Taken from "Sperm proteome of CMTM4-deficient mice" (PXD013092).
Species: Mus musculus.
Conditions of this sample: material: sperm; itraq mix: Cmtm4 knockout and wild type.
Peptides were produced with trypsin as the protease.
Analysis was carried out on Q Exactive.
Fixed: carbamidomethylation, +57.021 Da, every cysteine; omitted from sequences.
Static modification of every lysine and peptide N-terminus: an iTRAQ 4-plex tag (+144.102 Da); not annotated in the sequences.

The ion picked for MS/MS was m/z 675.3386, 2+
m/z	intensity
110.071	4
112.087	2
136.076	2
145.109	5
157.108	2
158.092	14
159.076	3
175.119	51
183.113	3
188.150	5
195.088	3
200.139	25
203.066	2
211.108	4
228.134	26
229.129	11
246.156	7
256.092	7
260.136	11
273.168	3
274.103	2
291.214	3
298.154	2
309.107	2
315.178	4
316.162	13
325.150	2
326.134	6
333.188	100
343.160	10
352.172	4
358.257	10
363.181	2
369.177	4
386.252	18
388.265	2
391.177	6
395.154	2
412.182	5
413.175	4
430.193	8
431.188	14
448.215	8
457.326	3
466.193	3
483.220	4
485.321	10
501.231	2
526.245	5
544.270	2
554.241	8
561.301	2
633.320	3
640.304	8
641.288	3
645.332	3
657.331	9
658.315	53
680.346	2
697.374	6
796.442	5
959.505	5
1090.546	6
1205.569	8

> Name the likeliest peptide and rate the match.
  DMYVNTIGHR: confident

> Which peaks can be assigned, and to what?
y1 (175.119) | y6 (697.374) | y7 (796.442) | y8 (959.505) | y9 (1090.546) | b1 (260.136) | b2 (391.177) | b3 (554.241) | y1-H2O (157.108) | y1-NH3 (158.092) | y3-NH3 (352.172) | y6-NH3 (680.346) | a2 (363.181) | a3 (526.245) | H immonium (110.071) | R-NH3 immonium (112.087) | Y immonium (136.076) | tag ion (145.109)

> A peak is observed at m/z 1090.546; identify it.
Peak at m/z 1090.546, assigned y9: the last 9 residues (MYVNTIGHR), charge 1+.

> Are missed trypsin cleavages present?
The peptide contains none.

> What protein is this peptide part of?
Enoyl-CoA delta isomerase 1, mitochondrial (Eci1, P42125), residues 178 to 187.

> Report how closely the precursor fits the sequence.
The m/z should be 675.3413 in theory, so the error is -3.9 ppm.